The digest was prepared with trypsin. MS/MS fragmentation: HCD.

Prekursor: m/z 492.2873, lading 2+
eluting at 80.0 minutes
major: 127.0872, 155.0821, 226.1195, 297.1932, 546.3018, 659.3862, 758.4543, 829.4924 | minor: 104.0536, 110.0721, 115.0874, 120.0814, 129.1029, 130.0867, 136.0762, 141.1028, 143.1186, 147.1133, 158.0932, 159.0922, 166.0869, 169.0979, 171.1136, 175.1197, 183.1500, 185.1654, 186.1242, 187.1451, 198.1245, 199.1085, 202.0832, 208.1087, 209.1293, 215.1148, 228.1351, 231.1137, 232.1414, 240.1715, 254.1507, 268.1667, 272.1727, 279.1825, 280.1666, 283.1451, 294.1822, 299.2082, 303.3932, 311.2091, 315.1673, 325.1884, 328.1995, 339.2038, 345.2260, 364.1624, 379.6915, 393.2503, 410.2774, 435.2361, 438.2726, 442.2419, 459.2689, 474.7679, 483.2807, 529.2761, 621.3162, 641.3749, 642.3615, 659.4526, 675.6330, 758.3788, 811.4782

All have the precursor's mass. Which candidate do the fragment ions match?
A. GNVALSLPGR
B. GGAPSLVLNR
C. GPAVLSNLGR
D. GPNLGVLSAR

Result: C, GPAVLSNLGR. How many b and y ions match? 2 for A, 2 for B, 12 for C and 3 for D.

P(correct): 99%
Annotated peaks: 175.1197 y1+ | 232.1414 y2+ | 345.2260 y3+ | 459.2689 y4+ | 546.3018 y5+ | 659.3862 y6+ | 758.4543 y7+ | 829.4924 y8+ | 155.0821 b2+ | 226.1195 b3+ | 325.1884 b4+ | 438.2726 b5+ | 158.0932 y1-NH3+ | 215.1148 y2-NH3+ | 328.1995 y3-NH3+ | 442.2419 y4-NH3+ | 529.2761 y5-NH3+ | 641.3749 y6-H2O+ | 642.3615 y6-NH3+ | 811.4782 y8-H2O+ | 208.1087 b3-H2O+ | 127.0872 a2+ | 198.1245 a3+ | 297.1932 a4+ | 410.2774 a5+ | 483.2807 precursor-H2O++ | 141.1028 PA-CO internal | 143.1186 AV-CO internal | 169.0979 PA internal | 171.1136 AV internal | 202.0832 SN internal | 228.1351 NL internal | 268.1667 PAV internal | 315.1673 LSN internal